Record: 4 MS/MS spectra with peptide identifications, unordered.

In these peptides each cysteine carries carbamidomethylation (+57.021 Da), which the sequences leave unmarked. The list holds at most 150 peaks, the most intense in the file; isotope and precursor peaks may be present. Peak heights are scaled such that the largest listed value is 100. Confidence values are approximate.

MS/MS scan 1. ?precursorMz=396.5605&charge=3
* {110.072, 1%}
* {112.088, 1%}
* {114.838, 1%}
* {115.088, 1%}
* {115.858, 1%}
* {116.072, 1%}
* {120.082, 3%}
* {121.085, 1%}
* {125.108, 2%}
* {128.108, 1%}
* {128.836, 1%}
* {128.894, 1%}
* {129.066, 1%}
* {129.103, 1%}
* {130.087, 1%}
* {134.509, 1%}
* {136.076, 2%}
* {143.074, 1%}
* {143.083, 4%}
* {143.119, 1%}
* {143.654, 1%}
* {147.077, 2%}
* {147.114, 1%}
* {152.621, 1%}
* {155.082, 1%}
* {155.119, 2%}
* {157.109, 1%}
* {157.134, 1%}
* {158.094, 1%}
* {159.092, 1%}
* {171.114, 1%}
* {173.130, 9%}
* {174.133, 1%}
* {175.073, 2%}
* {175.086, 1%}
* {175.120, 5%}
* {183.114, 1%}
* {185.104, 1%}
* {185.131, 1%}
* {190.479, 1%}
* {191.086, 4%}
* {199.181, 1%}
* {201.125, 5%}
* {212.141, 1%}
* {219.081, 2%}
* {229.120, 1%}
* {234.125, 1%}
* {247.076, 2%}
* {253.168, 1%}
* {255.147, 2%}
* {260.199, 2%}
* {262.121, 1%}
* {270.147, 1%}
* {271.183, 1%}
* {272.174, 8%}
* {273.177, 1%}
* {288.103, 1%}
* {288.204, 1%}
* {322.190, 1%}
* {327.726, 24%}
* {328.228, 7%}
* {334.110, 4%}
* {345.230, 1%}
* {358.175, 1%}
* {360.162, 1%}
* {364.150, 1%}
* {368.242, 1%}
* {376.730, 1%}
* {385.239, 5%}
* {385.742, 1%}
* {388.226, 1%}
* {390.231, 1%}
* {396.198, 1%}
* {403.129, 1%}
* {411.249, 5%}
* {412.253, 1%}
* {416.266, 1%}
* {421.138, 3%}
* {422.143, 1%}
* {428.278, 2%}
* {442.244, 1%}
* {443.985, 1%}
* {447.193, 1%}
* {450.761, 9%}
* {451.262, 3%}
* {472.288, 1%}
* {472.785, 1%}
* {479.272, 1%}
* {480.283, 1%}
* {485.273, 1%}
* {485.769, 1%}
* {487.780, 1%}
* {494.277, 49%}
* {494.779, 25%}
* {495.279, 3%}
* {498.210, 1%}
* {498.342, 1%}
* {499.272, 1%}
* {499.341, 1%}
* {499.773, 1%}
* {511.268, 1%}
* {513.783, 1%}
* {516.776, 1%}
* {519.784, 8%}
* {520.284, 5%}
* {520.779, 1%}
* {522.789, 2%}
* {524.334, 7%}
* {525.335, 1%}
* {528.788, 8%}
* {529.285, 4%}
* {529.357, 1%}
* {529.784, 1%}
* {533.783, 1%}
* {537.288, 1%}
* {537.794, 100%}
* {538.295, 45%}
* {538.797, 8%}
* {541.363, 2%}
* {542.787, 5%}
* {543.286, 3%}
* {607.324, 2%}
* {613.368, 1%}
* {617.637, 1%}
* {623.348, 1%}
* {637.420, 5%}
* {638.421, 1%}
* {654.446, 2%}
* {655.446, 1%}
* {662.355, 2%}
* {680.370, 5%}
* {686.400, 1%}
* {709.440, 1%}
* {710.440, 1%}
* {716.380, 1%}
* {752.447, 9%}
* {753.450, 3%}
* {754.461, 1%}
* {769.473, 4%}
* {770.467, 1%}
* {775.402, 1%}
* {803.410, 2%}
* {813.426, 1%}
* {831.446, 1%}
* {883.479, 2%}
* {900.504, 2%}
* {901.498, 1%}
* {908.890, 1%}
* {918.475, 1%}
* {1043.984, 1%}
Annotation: 175.120 (y1 +R), 272.174 (y2 +P), 428.278 (y3 +R), 541.363 (y4 +I), 271.183 (y4^2), 654.446 (y5 +L), 327.726 (y5^2), 769.473 (y6 +D), 385.239 (y6^2), 450.761 (y7^2 +M), 494.277 (y8^2 +S), 537.794 (y9^2 +S), 201.125 (b2 +LS), 157.109 (y1-H2O), 158.094 (y1-NH3), 255.147 (y2-NH3), 411.249 (y3-NH3), 524.334 (y4-NH3), 637.420 (y5-NH3), 752.447 (y6-NH3), 376.730 (y6-NH3^2), 442.244 (y7-NH3^2), 485.273 (y8-H2O^2), 528.788 (y9-H2O^2), 183.114 (b2-H2O), 270.147 (b3-H2O), 173.130 (a2), 147.077 (int(SS-CO)), 175.073 (int(SS)), 191.086 (int(SM-CO)), 219.081 (int(SM)), 229.120 (int(DL)), 247.076 (int(MD)), 334.110 (int(SMD)), 360.162 (int(MDL)), 447.193 (int(SMDL)), 112.088 (Imm-R-NH3), 174.133 (a2 isotope), 273.177 (y2 isotope), 328.228 (y5^2 isotope), 385.742 (y6^2 isotope), 412.253 (y3-NH3 isotope), 451.262 (y7^2 isotope), 494.779 (y8^2 isotope), 495.279 (y8^2 2nd isotope), 525.335 (y4-NH3 isotope), 529.285 (y9-H2O^2 isotope), 529.784 (y9-H2O^2 2nd isotope), 538.295 (y9^2 isotope), 538.797 (y9^2 2nd isotope), 638.421 (y5-NH3 isotope), 655.446 (y5 isotope), 753.450 (y6-NH3 isotope)
Top candidate: LSSMDLIRPR (confident, 99%)
Calculated mass: 1186.6492 Da; Matched intensity: 80%; Organism: Homo sapiens; Residues whose order the peaks leave open: none

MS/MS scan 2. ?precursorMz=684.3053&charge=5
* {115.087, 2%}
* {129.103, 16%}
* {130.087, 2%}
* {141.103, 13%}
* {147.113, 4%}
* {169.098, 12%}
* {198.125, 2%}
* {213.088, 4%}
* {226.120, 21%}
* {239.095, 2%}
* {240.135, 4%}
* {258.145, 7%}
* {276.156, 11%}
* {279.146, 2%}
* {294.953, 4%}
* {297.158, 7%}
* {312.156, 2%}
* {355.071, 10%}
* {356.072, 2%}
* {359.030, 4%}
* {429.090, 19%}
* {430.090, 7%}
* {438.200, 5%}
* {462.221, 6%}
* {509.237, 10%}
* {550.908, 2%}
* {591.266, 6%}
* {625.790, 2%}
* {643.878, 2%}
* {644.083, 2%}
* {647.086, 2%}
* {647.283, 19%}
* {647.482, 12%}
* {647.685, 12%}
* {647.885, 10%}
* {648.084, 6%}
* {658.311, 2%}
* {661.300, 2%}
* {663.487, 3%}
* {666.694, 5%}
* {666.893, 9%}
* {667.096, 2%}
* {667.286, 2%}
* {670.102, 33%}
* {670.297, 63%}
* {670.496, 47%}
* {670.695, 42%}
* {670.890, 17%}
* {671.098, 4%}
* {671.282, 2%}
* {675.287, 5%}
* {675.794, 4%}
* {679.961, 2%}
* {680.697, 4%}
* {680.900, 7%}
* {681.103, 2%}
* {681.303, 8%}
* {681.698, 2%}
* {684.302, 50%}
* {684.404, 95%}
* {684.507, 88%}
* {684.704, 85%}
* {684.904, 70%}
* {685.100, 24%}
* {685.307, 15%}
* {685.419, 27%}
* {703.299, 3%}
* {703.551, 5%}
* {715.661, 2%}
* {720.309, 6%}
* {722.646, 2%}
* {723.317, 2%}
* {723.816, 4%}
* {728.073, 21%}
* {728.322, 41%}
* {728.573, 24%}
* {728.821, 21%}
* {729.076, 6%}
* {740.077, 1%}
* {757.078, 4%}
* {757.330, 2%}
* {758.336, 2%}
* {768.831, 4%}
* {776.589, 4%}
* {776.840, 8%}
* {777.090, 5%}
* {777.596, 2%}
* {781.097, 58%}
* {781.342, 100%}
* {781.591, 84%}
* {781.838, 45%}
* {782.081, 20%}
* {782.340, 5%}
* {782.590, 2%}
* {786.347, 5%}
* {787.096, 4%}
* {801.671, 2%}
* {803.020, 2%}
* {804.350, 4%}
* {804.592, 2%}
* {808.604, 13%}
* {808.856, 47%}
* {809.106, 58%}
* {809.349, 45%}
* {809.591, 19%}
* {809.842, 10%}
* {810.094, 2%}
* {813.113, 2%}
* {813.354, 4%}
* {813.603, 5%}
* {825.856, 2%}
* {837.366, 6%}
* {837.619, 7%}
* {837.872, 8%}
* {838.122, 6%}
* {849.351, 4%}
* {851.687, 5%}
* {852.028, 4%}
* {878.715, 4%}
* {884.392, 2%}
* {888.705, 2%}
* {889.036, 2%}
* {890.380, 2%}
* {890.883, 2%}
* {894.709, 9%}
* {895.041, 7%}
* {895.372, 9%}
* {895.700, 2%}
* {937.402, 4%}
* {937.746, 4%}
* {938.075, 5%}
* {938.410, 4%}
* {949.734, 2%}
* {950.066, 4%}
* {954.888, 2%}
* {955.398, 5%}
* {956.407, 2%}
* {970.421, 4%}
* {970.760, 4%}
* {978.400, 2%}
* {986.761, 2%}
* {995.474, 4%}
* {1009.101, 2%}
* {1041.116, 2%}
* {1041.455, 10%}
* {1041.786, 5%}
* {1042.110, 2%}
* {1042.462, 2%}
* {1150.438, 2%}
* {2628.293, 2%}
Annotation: 147.113 (y1 +K), 276.156 (y2 +E), 462.221 (y4 +GE), 591.266 (y5 +E), 720.309 (y6 +E), 849.351 (y7 +E), 978.400 (y8 +E), 1150.438 (y10 +GD), 825.856 (y14^2), 550.908 (y14^3), 890.380 (y15^2 +E), 954.888 (y16^2 +E), 722.646 (y18^3 +EK), 851.687 (y21^3 +EEE), 894.709 (y22^3 +E), 937.402 (y23^3 +K), 970.421 (y24^3 +V), 1041.116 (y26^3 +PD), 169.098 (b2 +AP), 297.158 (b3 +Q), 509.237 (b5 +PD), 884.392 (b15^2), 129.103 (y1-H2O), 130.087 (y1-NH3), 258.145 (y2-H2O), 279.146 (b3-H2O), 141.103 (a2), 680.697 (precursor-H2O^5), 680.900 (precursor-NH3^5), 684.302 (precursor^5), 681.103 (precursor-NH3^5 isotope), 681.303 (precursor-NH3^5 2nd isotope), 684.507 (precursor^5 isotope), 684.704 (precursor^5 2nd isotope), 684.904 (precursor^5 3rd isotope), 852.028 (y21^3 isotope), 890.883 (y15^2 isotope), 895.041 (y22^3 isotope), 895.372 (y22^3 2nd isotope), 895.700 (y22^3 3rd isotope), 955.398 (y16^2 isotope), 970.760 (y24^3 isotope)
Top candidate: APQPDVKEEEEEKEEEKDKGDEEEEGEEK (fairly confident, 90%)
Calculated mass: 3416.4751 Da; Matched intensity: 27%; Organism: Homo sapiens; Residues whose order the peaks leave open: A1-P2, P4-D5, E12-K13, E16-K19, G20-D21, G26-E27

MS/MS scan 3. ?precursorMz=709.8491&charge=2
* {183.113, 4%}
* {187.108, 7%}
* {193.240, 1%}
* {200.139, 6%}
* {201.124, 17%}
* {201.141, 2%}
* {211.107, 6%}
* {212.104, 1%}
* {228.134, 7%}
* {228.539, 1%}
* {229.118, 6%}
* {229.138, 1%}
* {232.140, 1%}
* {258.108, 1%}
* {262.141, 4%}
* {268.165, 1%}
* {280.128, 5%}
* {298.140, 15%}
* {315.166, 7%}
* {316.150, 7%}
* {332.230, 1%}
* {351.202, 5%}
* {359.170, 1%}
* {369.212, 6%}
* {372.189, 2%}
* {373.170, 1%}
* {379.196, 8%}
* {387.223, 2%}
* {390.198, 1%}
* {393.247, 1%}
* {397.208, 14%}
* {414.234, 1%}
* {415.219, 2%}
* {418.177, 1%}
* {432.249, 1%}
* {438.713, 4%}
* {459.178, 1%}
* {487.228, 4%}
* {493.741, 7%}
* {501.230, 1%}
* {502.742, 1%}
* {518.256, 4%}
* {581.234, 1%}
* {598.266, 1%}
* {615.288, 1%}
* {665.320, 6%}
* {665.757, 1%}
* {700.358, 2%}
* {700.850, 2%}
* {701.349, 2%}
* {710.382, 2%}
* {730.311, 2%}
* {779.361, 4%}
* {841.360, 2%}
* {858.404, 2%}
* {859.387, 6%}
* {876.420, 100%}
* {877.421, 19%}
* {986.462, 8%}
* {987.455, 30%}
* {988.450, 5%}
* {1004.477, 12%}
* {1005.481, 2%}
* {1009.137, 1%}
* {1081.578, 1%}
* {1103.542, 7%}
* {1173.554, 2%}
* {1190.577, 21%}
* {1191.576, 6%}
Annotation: 262.141 (y2 +DK), 390.198 (y3 +Q), 518.256 (y4 +Q), 665.320 (y5 +F), 779.361 (y6 +N), 876.420 (y7 +P), 438.713 (y7^2), 1004.477 (y8 +Q), 502.742 (y8^2), 1103.542 (y9 +V), 1190.577 (y10 +S), 229.118 (b2 +Q[Deamidated]V), 316.150 (b3 +S), 415.219 (b4 +V), 372.189 (y3-H2O), 373.170 (y3-NH3), 501.230 (y4-NH3), 858.404 (y7-H2O), 859.387 (y7-NH3), 986.462 (y8-H2O), 987.455 (y8-NH3), 493.741 (y8-H2O^2), 1173.554 (y10-NH3), 211.107 (b2-H2O), 298.140 (b3-H2O), 397.208 (b4-H2O), 201.124 (a2), 387.223 (a4), 187.108 (int(VS)), 200.139 (int(VQ-CO)), 212.104 (int(PN)), 228.134 (int(VQ)), 315.166 (int(SVQ)), 359.170 (int(PNF)), 414.234 (int(VSVQ)), 487.228 (int(QPNF)), 615.288 (int(PNFQQ)), 730.311 (int(PNFQQD)), 201.141 (int(VQ-CO) isotope), 229.138 (int(VQ) isotope), 877.421 (y7 isotope), 988.450 (y8-NH3 isotope), 1005.481 (y8 isotope), 1191.576 (y10 isotope)
Top candidate: Q[Deamidated]VSVQPNFQQDK (confident, 99%)
Calculated mass: 1417.6838 Da; Matched intensity: 87%; Organism: Homo sapiens; Residues whose order the peaks leave open: Q1-V2, D11-K12

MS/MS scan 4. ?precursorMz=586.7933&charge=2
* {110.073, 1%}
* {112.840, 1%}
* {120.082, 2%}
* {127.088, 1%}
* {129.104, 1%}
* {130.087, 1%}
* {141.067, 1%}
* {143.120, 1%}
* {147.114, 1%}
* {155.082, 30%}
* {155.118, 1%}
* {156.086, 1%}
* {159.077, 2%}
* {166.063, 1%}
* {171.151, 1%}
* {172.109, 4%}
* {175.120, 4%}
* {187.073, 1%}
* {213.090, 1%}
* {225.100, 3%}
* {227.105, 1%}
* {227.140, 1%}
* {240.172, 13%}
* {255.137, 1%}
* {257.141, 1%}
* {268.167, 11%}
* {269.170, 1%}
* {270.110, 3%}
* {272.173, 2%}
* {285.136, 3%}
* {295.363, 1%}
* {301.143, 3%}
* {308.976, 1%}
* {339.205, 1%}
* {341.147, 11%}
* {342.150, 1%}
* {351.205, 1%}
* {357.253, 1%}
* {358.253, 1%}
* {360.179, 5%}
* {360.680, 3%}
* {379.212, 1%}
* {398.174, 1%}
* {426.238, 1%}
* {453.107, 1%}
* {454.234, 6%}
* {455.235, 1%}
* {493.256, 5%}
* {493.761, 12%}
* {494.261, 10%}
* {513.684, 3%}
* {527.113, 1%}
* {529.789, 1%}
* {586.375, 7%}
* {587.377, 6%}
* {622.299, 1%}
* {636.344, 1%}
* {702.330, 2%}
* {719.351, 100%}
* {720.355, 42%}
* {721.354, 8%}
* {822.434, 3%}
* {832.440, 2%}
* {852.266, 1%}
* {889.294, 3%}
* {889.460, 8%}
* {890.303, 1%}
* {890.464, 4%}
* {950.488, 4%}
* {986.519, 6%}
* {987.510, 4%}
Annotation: 175.120 (y1 +R), 379.212 (y3 +GF), 493.256 (y4 +N), 622.299 (y5 +E), 719.351 (y6 +P), 360.179 (y6^2), 832.440 (y7 +I), 889.460 (y8 +G), 986.519 (y9 +P), 493.761 (y9^2), 187.073 (b2 +AD), 341.147 (b4 +PG), 454.234 (b5 +I), 702.330 (y6-NH3), 159.077 (a2), 426.238 (a5), 127.088 (int(PG-CO)), 155.082 (int(PG)), 213.090 (int(DP)), 227.105 (int(PE)), 268.167 (int(PGI)), 270.110 (int(DPG)), 494.261 (int(PGIPE)), 120.082 (Imm-F), 156.086 (int(PG) isotope), 269.170 (int(PGI) isotope), 342.150 (b4 isotope), 360.680 (y6^2 isotope), 455.235 (b5 isotope), 720.355 (y6 isotope), 721.354 (y6 2nd isotope), 890.464 (y8 isotope)
Top candidate: ADPGIPENGFR (confident, 99%)
Calculated mass: 1171.5622 Da; Matched intensity: 78%; Organism: Homo sapiens; Residues whose order the peaks leave open: A1-D2, G9-F10

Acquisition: Source organism: Homo sapiens. Fragmented by HCD.